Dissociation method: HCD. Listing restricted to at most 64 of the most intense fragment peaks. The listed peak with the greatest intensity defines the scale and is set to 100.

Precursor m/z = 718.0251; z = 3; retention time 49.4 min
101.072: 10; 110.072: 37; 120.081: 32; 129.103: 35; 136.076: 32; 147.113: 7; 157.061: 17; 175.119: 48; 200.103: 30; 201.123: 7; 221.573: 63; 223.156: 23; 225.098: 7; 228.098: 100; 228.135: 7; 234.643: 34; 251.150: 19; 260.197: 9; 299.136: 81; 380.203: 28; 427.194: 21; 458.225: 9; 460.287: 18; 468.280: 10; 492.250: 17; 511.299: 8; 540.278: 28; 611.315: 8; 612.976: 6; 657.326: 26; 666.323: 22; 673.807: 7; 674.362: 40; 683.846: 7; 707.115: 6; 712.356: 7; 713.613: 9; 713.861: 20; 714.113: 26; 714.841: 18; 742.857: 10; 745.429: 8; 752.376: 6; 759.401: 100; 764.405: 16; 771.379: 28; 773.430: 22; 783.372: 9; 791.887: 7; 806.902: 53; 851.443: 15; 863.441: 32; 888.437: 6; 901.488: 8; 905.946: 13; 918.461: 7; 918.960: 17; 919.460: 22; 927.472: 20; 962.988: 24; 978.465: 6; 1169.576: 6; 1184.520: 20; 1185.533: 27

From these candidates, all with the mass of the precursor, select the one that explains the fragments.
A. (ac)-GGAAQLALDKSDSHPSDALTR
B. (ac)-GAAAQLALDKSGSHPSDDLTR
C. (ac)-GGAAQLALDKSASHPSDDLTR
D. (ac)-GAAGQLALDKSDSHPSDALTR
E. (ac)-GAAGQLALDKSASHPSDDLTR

Candidate A. Matching the b and y ions to the spectrum gives 19 for A, 1 for B, 15 for C, 17 for D and 12 for E.

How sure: secure, 99%
Labelled peaks: 175.119 y1 | 460.287 y4 | 759.401 y7 | 380.203 y7(2+) | 492.250 y9(2+) | 657.326 y12(2+) | 714.841 y13(2+) | 771.379 y14(2+) | 806.902 y15(2+) | 863.441 y16(2+) | 927.472 y17(2+) | 962.988 y18(2+) | 157.061 b2 | 228.098 b3 | 299.136 b4 | 427.194 b5 | 540.278 b6 | 611.315 b7 | 1169.576 b12 | 918.461 y17-18(2+) | 918.960 y17-17(2+) | 200.103 a3 | 712.356 parent-17(3+) | 225.098 internal SH | 101.072 Imm-Q | 110.072 Imm-H | 919.460 y17-17(2+) M+1